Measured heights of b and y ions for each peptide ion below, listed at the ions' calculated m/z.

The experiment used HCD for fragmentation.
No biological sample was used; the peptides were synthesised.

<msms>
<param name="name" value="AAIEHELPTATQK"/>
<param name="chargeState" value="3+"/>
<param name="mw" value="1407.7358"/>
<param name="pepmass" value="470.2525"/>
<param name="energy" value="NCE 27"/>
<peak_mz>143.081 147.113 188.613 224.132 256.166 261.637 275.171 323.182 326.158 376.219 379.724 382.701 385.208 431.227 447.256 481.751 512.775 517.269 522.267 548.304 577.296 633.838 645.357 651.310 669.357 758.441 764.394 887.483 962.494 1024.542 1153.585</peak_mz>
<RelativeIntensity>44.5 8.5 0.3 0.6 3.9 0.9 6.8 84.1 8.2 16.8 1.2 3.3 0.9 3.6 24.2 1.6 56.0 1.8 7.3 36.0 22.9 100.0 99.8 53.9 54.3 12.2 37.2 11.1 0.9 3.5 0.8</RelativeIntensity>
<assignment>"b2" "y1" "y3²⁺" "y4²⁺" "b3" "b5²⁺" "y2" "y6²⁺" "b6²⁺" "y3" "y7²⁺" "b7²⁺" "b4" "b8²⁺" "y4" "b9²⁺" "y9²⁺" "b10²⁺" "b5" "y5" "y10²⁺" "y11²⁺" "y6" "b6" "y12²⁺" "y7" "b7" "y8" "b9" "y9" "y10"</assignment>
</msms>

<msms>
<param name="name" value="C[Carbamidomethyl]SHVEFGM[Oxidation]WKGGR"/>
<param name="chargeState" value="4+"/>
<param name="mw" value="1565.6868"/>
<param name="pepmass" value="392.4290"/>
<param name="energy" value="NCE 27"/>
<peak_mz>175.119 289.162 302.172 307.124 375.689 385.129 404.200 417.257 440.549 469.559 477.734 484.197 542.256 591.790 603.336 613.240 807.393</peak_mz>
<RelativeIntensity>17.9 84.9 22.1 4.3 7.6 49.6 100.0 40.3 19.1 27.6 81.4 14.5 42.7 20.8 44.6 6.9 6.7</RelativeIntensity>
<assignment>"y1" "y3" "y5²⁺" "b5²⁺" "y6²⁺" "b3" "y7²⁺" "y4" "y11³⁺" "y12³⁺" "y8²⁺" "b4" "y9²⁺" "y10²⁺" "y5" "b5" "y7"</assignment>
</msms>

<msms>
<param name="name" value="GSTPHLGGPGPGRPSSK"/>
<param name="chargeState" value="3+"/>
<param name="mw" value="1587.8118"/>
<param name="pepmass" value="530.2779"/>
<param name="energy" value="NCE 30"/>
<peak_mz>145.061 147.113 234.145 364.706 441.743 470.254 480.220 498.765 555.307 623.836 631.352 672.363 707.347 721.860 722.886 728.405 785.426 861.421 996.522</peak_mz>
<RelativeIntensity>12.8 30.6 16.9 25.8 16.8 9.5 6.3 23.7 34.8 30.3 9.6 100.0 16.5 9.3 13.1 14.0 14.1 13.1 10.3</RelativeIntensity>
<assignment>"b2" "y1" "y2" "y7²⁺" "y9²⁺" "y10²⁺" "b5" "y11²⁺" "y12²⁺" "y13²⁺" "y6" "y14²⁺" "b8" "b16²⁺" "y15²⁺" "y7" "y8" "b10" "y11"</assignment>
</msms>